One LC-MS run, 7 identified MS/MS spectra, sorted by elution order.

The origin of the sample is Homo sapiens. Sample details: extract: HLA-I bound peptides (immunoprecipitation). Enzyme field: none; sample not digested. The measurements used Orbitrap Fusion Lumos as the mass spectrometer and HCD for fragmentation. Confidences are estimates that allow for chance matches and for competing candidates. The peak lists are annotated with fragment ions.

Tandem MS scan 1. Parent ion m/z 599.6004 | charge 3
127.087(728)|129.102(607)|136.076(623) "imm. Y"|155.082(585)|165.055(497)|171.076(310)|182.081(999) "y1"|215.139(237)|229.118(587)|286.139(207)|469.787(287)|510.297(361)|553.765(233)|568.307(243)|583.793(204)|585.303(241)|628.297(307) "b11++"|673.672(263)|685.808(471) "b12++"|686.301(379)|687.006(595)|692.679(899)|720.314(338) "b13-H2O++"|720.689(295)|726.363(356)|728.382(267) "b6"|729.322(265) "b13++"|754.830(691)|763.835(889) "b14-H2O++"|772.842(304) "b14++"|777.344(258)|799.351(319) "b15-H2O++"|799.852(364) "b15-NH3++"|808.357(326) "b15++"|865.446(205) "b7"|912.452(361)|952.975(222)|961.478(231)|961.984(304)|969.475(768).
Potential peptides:
1) TYRIGHHSTSDDSSAY	90%
Mods: none
Monoisotopic mass: 1795.7762 Da
Protein match: 2-oxoisovalerate dehydrogenase subunit alpha, mitochondrial (BCKDHA, P12694)

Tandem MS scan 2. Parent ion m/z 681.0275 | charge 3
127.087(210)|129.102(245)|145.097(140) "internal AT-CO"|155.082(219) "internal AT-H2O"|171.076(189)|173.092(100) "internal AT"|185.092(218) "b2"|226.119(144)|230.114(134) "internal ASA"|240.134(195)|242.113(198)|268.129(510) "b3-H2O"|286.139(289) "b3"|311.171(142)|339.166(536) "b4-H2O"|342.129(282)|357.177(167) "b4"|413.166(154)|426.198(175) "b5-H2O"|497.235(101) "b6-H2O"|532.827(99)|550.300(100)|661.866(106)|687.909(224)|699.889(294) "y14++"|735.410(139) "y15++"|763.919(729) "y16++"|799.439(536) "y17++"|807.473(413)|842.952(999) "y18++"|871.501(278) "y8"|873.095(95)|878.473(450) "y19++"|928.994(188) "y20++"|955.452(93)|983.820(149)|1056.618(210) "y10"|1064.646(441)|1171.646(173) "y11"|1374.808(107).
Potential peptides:
1) [+42.0106]-AATASAGAGGIDGKPRTSPKSV	90%
Mods: acetylation on the N-terminus
Monoisotopic mass: 2040.0600 Da
Protein match: Mitochondrial 2-oxoglutarate/malate carrier protein (SLC25A11, Q02978)

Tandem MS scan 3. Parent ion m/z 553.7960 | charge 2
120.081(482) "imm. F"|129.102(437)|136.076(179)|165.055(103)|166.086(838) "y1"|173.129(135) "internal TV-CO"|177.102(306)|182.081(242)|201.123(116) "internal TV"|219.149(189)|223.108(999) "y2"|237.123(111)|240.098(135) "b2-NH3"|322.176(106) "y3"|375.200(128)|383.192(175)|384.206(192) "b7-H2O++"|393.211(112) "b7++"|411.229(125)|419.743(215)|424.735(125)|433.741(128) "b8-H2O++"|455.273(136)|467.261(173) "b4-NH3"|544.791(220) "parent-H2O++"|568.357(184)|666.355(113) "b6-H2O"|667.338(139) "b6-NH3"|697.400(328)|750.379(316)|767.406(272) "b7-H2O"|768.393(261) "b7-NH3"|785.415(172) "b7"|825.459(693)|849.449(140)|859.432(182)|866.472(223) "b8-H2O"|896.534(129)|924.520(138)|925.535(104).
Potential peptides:
1) QQKVAETVGF	90%
Mods: none
Monoisotopic mass: 1105.5768 Da
Protein match: Large neutral amino acids transporter small subunit 3 (SLC43A1, O75387)

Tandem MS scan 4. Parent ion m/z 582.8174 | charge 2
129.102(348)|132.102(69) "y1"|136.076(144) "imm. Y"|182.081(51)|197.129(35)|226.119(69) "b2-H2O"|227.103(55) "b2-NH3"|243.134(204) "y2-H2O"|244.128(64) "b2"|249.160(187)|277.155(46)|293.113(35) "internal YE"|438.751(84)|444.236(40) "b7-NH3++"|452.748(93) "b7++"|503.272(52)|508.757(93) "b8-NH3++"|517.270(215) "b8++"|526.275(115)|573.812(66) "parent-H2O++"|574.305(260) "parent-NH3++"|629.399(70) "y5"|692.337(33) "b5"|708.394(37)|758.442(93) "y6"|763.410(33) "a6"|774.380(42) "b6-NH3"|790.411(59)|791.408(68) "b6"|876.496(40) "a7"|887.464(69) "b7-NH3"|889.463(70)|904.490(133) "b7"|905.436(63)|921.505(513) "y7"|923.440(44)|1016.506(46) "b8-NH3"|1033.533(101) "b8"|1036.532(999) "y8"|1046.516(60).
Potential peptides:
1) KDYERVLEL	99%
Mods: none
Monoisotopic mass: 1163.6186 Da
Protein match: RNA polymerase II-associated protein 3 (RPAP3, Q9H6T3)

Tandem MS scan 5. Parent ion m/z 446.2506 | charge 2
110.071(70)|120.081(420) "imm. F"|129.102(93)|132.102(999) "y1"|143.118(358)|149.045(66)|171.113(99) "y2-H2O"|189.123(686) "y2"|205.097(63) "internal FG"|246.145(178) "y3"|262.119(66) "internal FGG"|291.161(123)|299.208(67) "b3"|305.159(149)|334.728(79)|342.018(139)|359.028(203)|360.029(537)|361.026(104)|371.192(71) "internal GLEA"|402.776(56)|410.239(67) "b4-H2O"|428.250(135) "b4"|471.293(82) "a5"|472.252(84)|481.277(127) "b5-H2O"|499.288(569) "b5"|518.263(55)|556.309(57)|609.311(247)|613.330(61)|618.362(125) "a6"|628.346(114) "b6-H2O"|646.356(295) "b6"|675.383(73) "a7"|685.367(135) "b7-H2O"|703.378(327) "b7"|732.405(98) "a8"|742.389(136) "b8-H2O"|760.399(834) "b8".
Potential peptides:
1) KGLEAFGGL	99%
Mods: none
Monoisotopic mass: 890.4862 Da
Protein match: Hydroxymethylglutaryl-CoA synthase, mitochondrial (HMGCS2, P54868)

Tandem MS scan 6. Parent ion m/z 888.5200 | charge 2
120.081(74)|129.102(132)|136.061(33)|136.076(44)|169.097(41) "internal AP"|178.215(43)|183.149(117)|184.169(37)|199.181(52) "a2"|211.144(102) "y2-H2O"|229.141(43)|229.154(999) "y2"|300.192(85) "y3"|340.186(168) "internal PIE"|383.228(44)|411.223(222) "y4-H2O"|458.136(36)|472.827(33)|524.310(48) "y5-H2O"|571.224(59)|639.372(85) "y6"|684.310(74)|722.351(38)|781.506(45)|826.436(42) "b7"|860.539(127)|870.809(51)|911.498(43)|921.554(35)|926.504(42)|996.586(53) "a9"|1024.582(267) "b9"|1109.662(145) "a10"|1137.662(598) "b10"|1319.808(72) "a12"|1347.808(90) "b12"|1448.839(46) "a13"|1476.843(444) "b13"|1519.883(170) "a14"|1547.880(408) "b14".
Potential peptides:
1) LLDVDNRVVLPIEAPI	90%
Mods: none
Monoisotopic mass: 1775.0193 Da
Protein match: Cytochrome c oxidase subunit 2 (MT-CO2, P00403)

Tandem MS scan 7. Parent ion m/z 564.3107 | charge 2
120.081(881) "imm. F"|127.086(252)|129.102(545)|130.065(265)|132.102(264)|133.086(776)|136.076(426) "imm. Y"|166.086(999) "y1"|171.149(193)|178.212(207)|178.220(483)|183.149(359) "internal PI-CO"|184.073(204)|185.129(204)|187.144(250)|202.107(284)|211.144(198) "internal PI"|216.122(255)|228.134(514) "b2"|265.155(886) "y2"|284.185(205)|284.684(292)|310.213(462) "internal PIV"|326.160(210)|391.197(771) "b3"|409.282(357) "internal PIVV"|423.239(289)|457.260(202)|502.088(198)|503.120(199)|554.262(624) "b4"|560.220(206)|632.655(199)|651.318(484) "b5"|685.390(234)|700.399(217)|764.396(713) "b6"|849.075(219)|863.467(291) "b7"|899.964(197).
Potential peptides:
1) VQYYPIVVF	99%
Mods: none
Monoisotopic mass: 1126.6063 Da
Protein match: Tight junction protein ZO-3 (TJP3, O95049)